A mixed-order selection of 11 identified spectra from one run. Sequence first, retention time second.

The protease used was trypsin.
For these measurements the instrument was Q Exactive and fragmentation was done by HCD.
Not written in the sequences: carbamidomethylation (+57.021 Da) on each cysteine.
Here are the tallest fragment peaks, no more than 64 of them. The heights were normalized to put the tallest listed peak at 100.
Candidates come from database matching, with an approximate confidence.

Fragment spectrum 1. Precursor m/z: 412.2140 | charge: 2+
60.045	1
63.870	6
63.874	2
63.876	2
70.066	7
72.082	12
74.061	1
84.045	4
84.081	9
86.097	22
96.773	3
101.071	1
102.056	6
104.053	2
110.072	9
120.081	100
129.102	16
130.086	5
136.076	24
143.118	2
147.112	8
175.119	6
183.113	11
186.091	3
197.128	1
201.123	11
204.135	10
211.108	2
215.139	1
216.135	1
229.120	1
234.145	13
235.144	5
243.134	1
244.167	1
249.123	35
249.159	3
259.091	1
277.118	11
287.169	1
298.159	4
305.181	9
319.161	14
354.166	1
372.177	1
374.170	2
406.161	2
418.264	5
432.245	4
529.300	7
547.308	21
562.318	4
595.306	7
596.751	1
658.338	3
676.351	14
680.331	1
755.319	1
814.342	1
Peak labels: {"120.081": "F immonium", "249.123": "a2", "86.097": "L/I immonium", "547.308": "y5", "129.102": "y1-H2O", "676.351": "y6", "234.145": "y2", "277.118": "b2", "201.123": "y4-NH3²⁺", "84.081": "K-NH3 immonium", "305.181": "y3", "147.112": "y1", "529.300": "y5-H2O", "102.056": "E immonium", "418.264": "y4", "130.086": "y1-NH3", "84.045": "E-H2O immonium", "658.338": "y6-H2O", "406.161": "b3", "372.177": "EEL internal", "243.134": "EL internal", "259.091": "EE internal", "216.135": "y2-H2O", "287.169": "y3-H2O", "215.139": "EL-CO internal", "60.045": "S immonium", "354.166": "EEL-H2O internal"}
Candidate sequences:
1. FEELASK (99%)
Recorded at 64.6 min

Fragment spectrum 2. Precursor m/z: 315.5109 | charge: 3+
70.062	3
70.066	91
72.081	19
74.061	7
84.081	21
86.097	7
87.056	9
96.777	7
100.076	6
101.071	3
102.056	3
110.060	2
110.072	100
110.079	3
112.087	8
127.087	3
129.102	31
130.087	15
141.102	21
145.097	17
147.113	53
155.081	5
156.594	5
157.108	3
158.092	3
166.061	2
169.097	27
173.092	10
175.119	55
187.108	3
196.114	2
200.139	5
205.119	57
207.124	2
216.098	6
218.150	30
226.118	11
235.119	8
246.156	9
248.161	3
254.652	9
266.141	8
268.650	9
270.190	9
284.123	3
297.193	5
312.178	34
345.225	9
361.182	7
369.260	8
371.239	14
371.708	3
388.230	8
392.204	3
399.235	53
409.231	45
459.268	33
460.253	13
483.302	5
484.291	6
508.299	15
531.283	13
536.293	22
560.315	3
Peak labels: {"110.072": "H immonium", "70.066": "P immonium", "205.119": "y3²⁺", "175.119": "y1", "399.235": "b3", "409.231": "y3", "312.178": "y2", "536.293": "b4", "508.299": "a4", "371.239": "a3", "270.190": "b2", "268.650": "b4²⁺", "235.119": "HP internal", "112.087": "R-NH3 immonium", "86.097": "L/I immonium", "156.594": "y2²⁺", "392.204": "y3-NH3", "157.108": "y1-H2O", "127.087": "b2-NH3²⁺", "102.056": "E immonium", "158.092": "y1-NH3", "207.124": "HP-CO internal"}
Candidate sequences:
1. RLEHPHR (98%)
Recorded at 38.6 min

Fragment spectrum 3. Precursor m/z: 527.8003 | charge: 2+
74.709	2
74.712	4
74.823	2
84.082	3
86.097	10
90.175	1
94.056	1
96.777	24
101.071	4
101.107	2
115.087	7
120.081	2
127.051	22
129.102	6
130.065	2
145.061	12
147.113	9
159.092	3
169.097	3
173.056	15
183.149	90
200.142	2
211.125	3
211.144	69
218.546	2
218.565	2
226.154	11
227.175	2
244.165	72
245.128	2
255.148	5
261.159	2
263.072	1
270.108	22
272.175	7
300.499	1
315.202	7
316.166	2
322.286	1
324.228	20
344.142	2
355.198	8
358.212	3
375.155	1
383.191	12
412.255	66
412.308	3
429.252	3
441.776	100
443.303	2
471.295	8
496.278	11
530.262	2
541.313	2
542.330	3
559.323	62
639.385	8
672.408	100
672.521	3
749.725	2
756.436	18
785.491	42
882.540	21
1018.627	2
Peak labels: {"672.408": "y6", "441.776": "y8²⁺", "183.149": "PL-CO internal", "244.165": "y2", "211.144": "PL internal", "412.255": "y4", "559.323": "y5", "785.491": "y7", "270.108": "b3", "882.540": "y8", "324.228": "PLL internal", "173.056": "b2", "383.191": "b4", "145.061": "a2", "496.278": "b5", "226.154": "y2-H2O", "86.097": "L/I immonium", "147.113": "y1", "355.198": "a4", "471.295": "PLLF internal", "639.385": "PLLFPA internal", "315.202": "y3", "129.102": "y1-H2O", "169.097": "PA internal", "84.082": "K-NH3 immonium", "429.252": "LFPA internal", "358.212": "LFP internal", "316.166": "FPA internal", "245.128": "FP internal", "120.081": "F immonium", "227.175": "LL internal", "101.107": "K immonium", "261.159": "LF internal"}
Candidate sequences:
1. GDPLLFPAPK (99%)
Recorded at 141.0 min

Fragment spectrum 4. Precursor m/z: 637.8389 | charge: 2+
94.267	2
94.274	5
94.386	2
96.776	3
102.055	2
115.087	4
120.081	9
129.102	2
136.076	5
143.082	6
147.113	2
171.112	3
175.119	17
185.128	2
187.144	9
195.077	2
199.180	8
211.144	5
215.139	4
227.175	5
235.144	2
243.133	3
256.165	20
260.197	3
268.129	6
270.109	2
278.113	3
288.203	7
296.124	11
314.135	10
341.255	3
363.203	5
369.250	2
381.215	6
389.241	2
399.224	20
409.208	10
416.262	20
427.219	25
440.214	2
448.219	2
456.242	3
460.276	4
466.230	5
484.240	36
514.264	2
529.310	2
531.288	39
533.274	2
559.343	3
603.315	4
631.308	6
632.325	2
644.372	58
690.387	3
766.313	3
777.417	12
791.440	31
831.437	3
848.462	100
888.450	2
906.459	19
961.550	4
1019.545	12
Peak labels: {"848.462": "y7", "644.372": "y5", "531.288": "y4", "484.240": "b5", "791.440": "y6", "427.219": "b4", "416.262": "y3", "399.224": "a4", "175.119": "y1", "296.124": "b3-H2O", "409.208": "b4-H2O", "314.135": "b3", "187.144": "TL-CO internal", "120.081": "F immonium", "288.203": "y2", "631.308": "b6", "466.230": "b5-H2O", "961.550": "y8", "603.315": "a6", "215.139": "TL internal", "456.242": "a5", "831.437": "y7-NH3", "171.112": "LG internal", "514.264": "y4-NH3", "195.077": "b2-H2O"}
Candidate sequences:
1. (pyro)-QTTLGFIDQLR (99%)
Recorded at 201.8 min

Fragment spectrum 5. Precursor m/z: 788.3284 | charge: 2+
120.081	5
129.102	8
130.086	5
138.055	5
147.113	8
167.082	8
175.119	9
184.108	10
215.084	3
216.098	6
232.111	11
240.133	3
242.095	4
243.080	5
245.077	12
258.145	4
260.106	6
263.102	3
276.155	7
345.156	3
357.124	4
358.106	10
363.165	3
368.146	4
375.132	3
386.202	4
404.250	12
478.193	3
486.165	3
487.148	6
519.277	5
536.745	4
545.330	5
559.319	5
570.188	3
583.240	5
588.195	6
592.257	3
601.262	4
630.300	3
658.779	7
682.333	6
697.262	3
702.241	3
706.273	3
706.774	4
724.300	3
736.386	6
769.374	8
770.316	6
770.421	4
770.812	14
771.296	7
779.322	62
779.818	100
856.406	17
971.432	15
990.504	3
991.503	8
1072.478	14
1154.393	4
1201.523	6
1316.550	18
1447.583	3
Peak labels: {"779.818": "parent-NH3²⁺", "779.322": "parent-H2O²⁺", "1316.550": "y11", "856.406": "y7", "971.432": "y8", "1072.478": "y9", "245.077": "DE internal", "404.250": "y3", "232.111": "a2", "358.106": "b3-NH3", "769.374": "y6", "129.102": "y1-H2O", "147.113": "y1", "276.155": "y2", "658.779": "y11²⁺", "588.195": "b5-NH3", "260.106": "b2", "682.333": "y5", "1201.523": "y10", "487.148": "b4-NH3", "130.086": "y1-NH3", "243.080": "b2-NH3", "519.277": "y4", "601.262": "y10²⁺", "1154.393": "b10-H2O", "536.745": "y9²⁺", "258.145": "y2-H2O", "357.124": "b3-H2O", "706.774": "b12-H2O²⁺ M+1", "242.095": "b2-H2O", "592.257": "y10-H2O²⁺", "486.165": "b4-H2O", "702.241": "b6-H2O", "724.300": "y12²⁺", "706.273": "b12-H2O²⁺", "1447.583": "y12", "375.132": "b3"}
Candidate sequences:
1. QMDETDSSYDKEK (99%)
Recorded at 52.5 min

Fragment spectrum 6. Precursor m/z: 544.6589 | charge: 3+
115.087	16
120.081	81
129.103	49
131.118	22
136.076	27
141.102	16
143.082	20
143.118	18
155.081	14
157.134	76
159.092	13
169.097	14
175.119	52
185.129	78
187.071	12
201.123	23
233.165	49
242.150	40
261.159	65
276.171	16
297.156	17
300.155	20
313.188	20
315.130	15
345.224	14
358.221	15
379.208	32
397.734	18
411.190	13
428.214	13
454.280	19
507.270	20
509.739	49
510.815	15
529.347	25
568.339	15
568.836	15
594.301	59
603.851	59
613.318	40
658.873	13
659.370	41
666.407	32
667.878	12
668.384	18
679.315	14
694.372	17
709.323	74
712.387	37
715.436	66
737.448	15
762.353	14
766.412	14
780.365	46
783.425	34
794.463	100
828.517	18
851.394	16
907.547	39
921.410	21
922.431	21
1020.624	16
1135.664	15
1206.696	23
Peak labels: {"794.463": "y8", "185.129": "b2", "157.134": "a2", "603.851": "y12²⁺", "175.119": "y1", "659.370": "y13-NH3²⁺", "242.150": "LGA internal", "907.547": "y9", "666.407": "y6", "379.208": "LGAH internal", "529.347": "y5", "1206.696": "y12", "313.188": "ALQ internal", "300.155": "ADL internal", "454.280": "y9²⁺", "397.734": "y8²⁺", "668.384": "y13²⁺ M+1", "1020.624": "y10", "510.815": "y10²⁺", "568.836": "y11²⁺ M+1", "1135.664": "y11", "568.339": "y11²⁺", "737.448": "y7", "315.130": "QAD internal", "345.224": "y3", "658.873": "y13-H2O²⁺", "428.214": "LQAD internal", "667.878": "y13²⁺"}
Candidate sequences:
1. IALQADLLGAHALGIR (99%)
Recorded at 176.4 min

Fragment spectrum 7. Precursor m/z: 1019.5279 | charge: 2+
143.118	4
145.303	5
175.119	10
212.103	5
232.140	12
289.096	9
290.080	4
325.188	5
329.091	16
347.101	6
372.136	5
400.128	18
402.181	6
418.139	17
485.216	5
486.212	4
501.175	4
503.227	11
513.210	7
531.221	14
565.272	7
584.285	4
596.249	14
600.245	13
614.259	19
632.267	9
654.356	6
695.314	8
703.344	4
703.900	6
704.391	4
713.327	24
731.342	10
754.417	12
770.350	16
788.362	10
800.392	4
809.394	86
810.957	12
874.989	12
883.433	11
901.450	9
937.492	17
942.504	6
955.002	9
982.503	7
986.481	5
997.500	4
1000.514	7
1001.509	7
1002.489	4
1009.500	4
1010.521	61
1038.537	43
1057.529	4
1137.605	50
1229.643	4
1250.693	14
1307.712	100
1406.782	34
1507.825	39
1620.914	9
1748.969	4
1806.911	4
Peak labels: {"1307.712": "y12", "809.394": "y7", "1010.521": "parent-H2O²⁺", "1137.605": "y10", "1038.537": "y9", "1507.825": "y14", "1406.782": "y13", "713.327": "b7-H2O", "614.259": "b6-H2O", "400.128": "b4-H2O", "937.492": "y8", "418.139": "b4", "329.091": "b3-H2O", "770.350": "b8-H2O", "1250.693": "y11", "531.221": "b5", "754.417": "y14²⁺", "232.140": "y2", "874.989": "y17²⁺", "810.957": "y15²⁺", "883.433": "b9-H2O", "503.227": "a5", "731.342": "b7", "175.119": "y1", "788.362": "b8", "289.096": "CGA internal", "901.450": "b9", "1620.914": "y15", "632.267": "b6", "955.002": "y18²⁺", "695.314": "y6-NH3", "1001.509": "b10 M+1", "1000.514": "b10", "565.272": "y5", "513.210": "b5-H2O", "982.503": "b10-H2O", "703.900": "y13²⁺", "347.101": "b3", "402.181": "CGAL internal", "654.356": "y12²⁺", "1748.969": "y17", "1806.911": "b17", "290.080": "b2", "703.344": "a7", "1229.643": "b12"}
Candidate sequences:
1. ECGALTVGIVTKPFGFEGR (99%)
Recorded at 173.7 min

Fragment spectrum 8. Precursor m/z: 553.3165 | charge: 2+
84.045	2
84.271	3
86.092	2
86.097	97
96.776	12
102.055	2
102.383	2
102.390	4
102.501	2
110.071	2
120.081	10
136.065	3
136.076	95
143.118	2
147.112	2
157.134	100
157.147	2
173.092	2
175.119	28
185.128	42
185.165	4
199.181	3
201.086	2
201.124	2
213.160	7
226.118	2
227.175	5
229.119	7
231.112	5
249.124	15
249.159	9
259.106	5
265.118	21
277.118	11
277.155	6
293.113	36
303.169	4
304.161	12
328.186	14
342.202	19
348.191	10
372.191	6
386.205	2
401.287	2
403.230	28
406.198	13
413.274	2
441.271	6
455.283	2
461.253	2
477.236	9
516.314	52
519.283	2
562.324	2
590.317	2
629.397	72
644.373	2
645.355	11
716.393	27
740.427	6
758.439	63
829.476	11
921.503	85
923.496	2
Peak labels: {"157.134": "a2", "86.097": "L/I immonium", "136.076": "Y immonium", "921.503": "y7", "629.397": "y5", "758.439": "y6", "516.314": "y4", "185.128": "b2", "293.113": "YE internal", "175.119": "y1", "403.230": "y3", "265.118": "YE-CO internal", "342.202": "LVE internal", "406.198": "LYE internal", "304.161": "y2", "348.191": "b3", "249.159": "LY-CO internal", "477.236": "b4", "213.160": "LV internal", "229.119": "VE internal", "277.155": "LY internal", "740.427": "y6-H2O", "227.175": "LL internal", "185.165": "LV-CO internal", "199.181": "LL-CO internal", "201.124": "VE-CO internal", "461.253": "y7²⁺", "455.283": "ELLV internal", "386.205": "y3-NH3", "562.324": "a5", "84.045": "E-H2O immonium", "590.317": "b5", "519.283": "LYEL internal", "102.055": "E immonium"}
Candidate sequences:
1. ALYELLVER (99%)
Recorded at 166.7 min

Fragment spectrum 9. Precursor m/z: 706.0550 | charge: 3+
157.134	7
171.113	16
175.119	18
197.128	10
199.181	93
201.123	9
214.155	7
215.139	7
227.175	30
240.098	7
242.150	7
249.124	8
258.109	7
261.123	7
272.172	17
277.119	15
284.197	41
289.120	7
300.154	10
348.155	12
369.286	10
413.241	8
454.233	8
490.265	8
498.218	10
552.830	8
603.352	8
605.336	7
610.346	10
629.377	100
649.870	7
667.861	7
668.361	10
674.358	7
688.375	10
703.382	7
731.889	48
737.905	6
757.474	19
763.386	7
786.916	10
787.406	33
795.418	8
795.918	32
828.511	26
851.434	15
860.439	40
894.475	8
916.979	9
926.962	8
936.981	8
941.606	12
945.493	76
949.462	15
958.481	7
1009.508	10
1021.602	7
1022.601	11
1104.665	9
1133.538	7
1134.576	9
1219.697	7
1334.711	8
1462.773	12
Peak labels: {"629.377": "y5", "199.181": "a2", "945.493": "y17²⁺", "731.889": "y13²⁺", "284.197": "b3", "860.439": "y15²⁺", "787.406": "y14-NH3²⁺", "795.918": "y14²⁺", "227.175": "b2", "828.511": "y7", "757.474": "y6", "175.119": "y1", "272.172": "y2", "171.113": "IG internal", "851.434": "y15-H2O²⁺", "1462.773": "y13", "668.361": "y18³⁺", "300.154": "GLE internal", "610.346": "y10²⁺", "786.916": "y14-H2O²⁺", "1104.665": "y9", "916.979": "y16²⁺", "1334.711": "y11", "413.241": "IGLE internal", "936.981": "y17-NH3²⁺", "552.830": "y9²⁺", "667.861": "y11²⁺", "258.109": "EQ internal", "703.382": "y12²⁺", "240.098": "EQ-H2O internal"}
Candidate sequences:
1. IIGLEQGADDYLAKPFLPR (99%)
Recorded at 189.9 min

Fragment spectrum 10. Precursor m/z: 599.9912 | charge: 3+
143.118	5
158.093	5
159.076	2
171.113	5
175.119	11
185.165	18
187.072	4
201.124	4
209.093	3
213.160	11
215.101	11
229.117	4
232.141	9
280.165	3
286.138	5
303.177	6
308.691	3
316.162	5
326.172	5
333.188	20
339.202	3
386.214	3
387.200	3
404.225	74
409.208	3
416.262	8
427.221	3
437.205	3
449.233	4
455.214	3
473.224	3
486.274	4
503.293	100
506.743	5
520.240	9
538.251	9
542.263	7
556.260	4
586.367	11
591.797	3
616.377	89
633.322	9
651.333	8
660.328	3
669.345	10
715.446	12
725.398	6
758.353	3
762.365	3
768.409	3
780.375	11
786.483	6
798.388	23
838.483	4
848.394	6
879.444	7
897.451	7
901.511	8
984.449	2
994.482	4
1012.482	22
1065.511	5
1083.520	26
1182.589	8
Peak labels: {"503.293": "y5", "616.377": "y6", "404.225": "y4", "1083.520": "b10", "798.388": "b7", "1012.482": "b9", "333.188": "y3", "185.165": "VL-CO internal", "715.446": "y7", "213.160": "VL internal", "780.375": "b7-H2O", "175.119": "y1", "215.101": "VD internal", "669.345": "b6", "538.251": "b5-H2O", "232.141": "y2", "651.333": "b6-H2O", "901.511": "y9", "1182.589": "b11", "897.451": "b8", "879.444": "b8-H2O", "786.483": "y8", "1065.511": "b10-H2O", "143.118": "AV-CO internal", "158.093": "y1-NH3", "286.138": "VDA internal", "326.172": "b3", "316.162": "y3-NH3", "171.113": "AV internal", "556.260": "b5", "229.117": "VE internal", "201.124": "VE-CO internal", "187.072": "DA internal", "437.205": "b4-H2O", "387.200": "y4-NH3", "455.214": "b4", "308.691": "y6²⁺", "427.221": "a4", "386.214": "y4-H2O", "209.093": "b2-H2O", "473.224": "ETLE internal", "159.076": "TG internal"}
Candidate sequences:
1. EPVETLEVDAVLVATGR (99%)
Recorded at 223.0 min

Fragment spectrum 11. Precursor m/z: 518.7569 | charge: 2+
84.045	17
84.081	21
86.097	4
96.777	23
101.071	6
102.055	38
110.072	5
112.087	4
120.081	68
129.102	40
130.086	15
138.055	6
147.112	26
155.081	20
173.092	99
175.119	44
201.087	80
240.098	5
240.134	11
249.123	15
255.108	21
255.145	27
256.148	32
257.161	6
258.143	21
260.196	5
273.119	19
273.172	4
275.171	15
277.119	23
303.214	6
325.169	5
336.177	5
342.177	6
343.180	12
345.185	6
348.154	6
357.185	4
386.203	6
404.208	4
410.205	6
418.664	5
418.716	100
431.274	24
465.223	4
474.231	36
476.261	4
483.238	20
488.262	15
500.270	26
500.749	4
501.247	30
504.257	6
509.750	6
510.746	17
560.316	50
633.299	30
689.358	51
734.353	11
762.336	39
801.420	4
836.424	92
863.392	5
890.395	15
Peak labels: {"418.716": "y6²⁺", "173.092": "a2", "836.424": "y6", "201.087": "b2", "120.081": "F immonium", "689.358": "y5", "560.316": "y4", "175.119": "y1", "102.055": "E immonium", "474.231": "y7-H2O²⁺", "431.274": "y3", "277.119": "EF internal", "84.081": "K-NH3 immonium", "483.238": "y7²⁺", "84.045": "E-H2O immonium", "249.123": "EF-CO internal", "101.071": "Q immonium", "348.154": "b3", "303.214": "y2", "257.161": "QK internal", "386.203": "EQK internal", "410.205": "y6-NH3²⁺", "509.750": "parent-H2O²⁺", "345.185": "y5²⁺", "336.177": "y5-H2O²⁺", "112.087": "R-NH3 immonium"}
Candidate sequences:
1. AEFEEQKR (95%)
Recorded at 45.8 min